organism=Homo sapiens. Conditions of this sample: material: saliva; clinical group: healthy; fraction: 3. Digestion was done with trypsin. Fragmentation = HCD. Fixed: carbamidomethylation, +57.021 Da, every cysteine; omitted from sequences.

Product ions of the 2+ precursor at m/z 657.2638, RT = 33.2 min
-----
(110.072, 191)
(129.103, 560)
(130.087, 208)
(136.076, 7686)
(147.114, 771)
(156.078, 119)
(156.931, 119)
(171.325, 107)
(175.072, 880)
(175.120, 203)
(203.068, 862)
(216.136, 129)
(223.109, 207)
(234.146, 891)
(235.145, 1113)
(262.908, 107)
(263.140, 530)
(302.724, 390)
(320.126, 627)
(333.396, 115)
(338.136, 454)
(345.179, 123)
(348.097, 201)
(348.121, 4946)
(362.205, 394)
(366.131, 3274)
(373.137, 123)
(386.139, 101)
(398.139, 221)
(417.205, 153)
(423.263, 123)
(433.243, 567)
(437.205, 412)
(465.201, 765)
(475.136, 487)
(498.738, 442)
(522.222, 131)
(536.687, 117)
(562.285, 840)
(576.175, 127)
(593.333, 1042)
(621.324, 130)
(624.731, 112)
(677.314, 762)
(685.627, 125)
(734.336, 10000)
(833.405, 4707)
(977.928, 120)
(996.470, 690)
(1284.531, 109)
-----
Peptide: [+42.0106]-DCYVGDEAQSK (probable)
Elemental formula: C53H80N14O23S
Theoretical neutral mass: 1312.5241 Da
Cleavages seen: 9 of 10
Protein's organism: Homo sapiens
Measured neutral mass: 1312.513 Da
Fragment ions:
-----
(110.072, 191) unassigned
(129.103, 560) y1-H2O
(130.087, 208) y1-NH3
(136.076, 7686) imm Y
(147.114, 771) y1
(156.078, 119) unassigned
(156.931, 119) unassigned
(171.325, 107) unassigned
(175.072, 880) unassigned
(175.120, 203) unassigned
(203.068, 862) unassigned
(216.136, 129) y2-H2O
(223.109, 207) unassigned
(234.146, 891) y2
(235.145, 1113) internal-YV-CO
(262.908, 107) unassigned
(263.140, 530) internal-YV
(302.724, 390) unassigned
(320.126, 627) unassigned
(333.396, 115) unassigned
(338.136, 454) unassigned
(345.179, 123) y3-NH3
(348.097, 201) unassigned
(348.121, 4946) unassigned
(362.205, 394) y3
(366.131, 3274) unassigned
(373.137, 123) internal-GDEA
(386.139, 101) unassigned
(398.139, 221) unassigned
(417.205, 153) y8^2
(423.263, 123) unassigned
(433.243, 567) y4
(437.205, 412) unassigned
(465.201, 765) unassigned
(475.136, 487) unassigned
(498.738, 442) y9^2
(522.222, 131) unassigned
(536.687, 117) unassigned
(562.285, 840) y5
(576.175, 127) unassigned
(593.333, 1042) unassigned
(621.324, 130) unassigned
(624.731, 112) unassigned
(677.314, 762) y6
(685.627, 125) unassigned
(734.336, 10000) y7
(833.405, 4707) y8
(977.928, 120) unassigned
(996.470, 690) y9
(1284.531, 109) unassigned
-----